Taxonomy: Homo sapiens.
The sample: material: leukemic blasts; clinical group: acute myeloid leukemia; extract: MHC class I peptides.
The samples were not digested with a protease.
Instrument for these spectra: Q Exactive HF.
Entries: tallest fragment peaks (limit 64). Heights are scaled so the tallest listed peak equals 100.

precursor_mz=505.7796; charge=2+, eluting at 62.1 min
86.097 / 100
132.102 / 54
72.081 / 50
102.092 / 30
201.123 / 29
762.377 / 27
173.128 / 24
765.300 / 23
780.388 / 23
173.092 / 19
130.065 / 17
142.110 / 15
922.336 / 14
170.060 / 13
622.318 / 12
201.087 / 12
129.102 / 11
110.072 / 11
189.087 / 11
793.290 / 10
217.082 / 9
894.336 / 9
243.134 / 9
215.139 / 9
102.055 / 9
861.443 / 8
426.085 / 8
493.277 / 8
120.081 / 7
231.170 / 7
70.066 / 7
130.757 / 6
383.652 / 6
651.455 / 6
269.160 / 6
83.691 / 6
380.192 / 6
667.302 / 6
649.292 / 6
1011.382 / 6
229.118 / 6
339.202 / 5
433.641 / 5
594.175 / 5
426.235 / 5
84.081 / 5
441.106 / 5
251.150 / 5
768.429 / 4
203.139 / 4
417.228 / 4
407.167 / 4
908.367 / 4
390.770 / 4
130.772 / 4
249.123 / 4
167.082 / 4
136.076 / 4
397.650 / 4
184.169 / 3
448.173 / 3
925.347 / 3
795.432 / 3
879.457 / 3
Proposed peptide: IEIHEGTVL
Reliability: 0.98
Could also be: none
Mods: none; Molecular formula: C45H75N11O15; Calculated mass: 1009.5444 Da; Error: +0.2 ppm; Intensity explained: 53%; Cleavages seen: 5 of 8; Source protein: Brefeldin A-inhibited guanine nucleotide-exchange protein 1 (ARFGEF1, Q9Y6D6); Species: Homo sapiens; Precursor neutral mass: 1009.545 Da; Residues whose order the peaks leave open: I1-E2, I3-H4, G6-T7
Fragment matches:
86.097 / 100 "imm. L/I"
132.102 / 54 "y1"
72.081 / 50 "imm. V"
102.092 / 30 "?"
201.123 / 29 "int. TV"
762.377 / 27 "b7-18"
173.128 / 24 "int. TV-28"
765.300 / 23 "?"
780.388 / 23 "b7"
173.092 / 19 "?"
130.065 / 17 "?"
142.110 / 15 "?"
922.336 / 14 "?"
170.060 / 13 "?"
622.318 / 12 "b5"
201.087 / 12 "?"
129.102 / 11 "?"
110.072 / 11 "imm. H"
189.087 / 11 "?"
793.290 / 10 "?"
217.082 / 9 "?"
894.336 / 9 "?"
243.134 / 9 "b2"
215.139 / 9 "a2"
102.055 / 9 "imm. E"
861.443 / 8 "b8-18"
426.085 / 8 "?"
493.277 / 8 "b4"
120.081 / 7 "?"
231.170 / 7 "y2"
70.066 / 7 "?"
130.757 / 6 "?"
383.652 / 6 "?"
651.455 / 6 "?"
269.160 / 6 "?"
83.691 / 6 "?"
380.192 / 6 "int. EIH"
667.302 / 6 "?"
649.292 / 6 "?"
1011.382 / 6 "?"
229.118 / 6 "?"
339.202 / 5 "?"
433.641 / 5 "?"
594.175 / 5 "?"
426.235 / 5 "?"
84.081 / 5 "?"
441.106 / 5 "?"
251.150 / 5 "int. IH"
768.429 / 4 "y7"
203.139 / 4 "?"
417.228 / 4 "?"
407.167 / 4 "?"
908.367 / 4 "?"
390.770 / 4 "?"
130.772 / 4 "?"
249.123 / 4 "?"
167.082 / 4 "?"
136.076 / 4 "?"
397.650 / 4 "?"
184.169 / 3 "?"
448.173 / 3 "?"
925.347 / 3 "?"
795.432 / 3 "?"
879.457 / 3 "b8"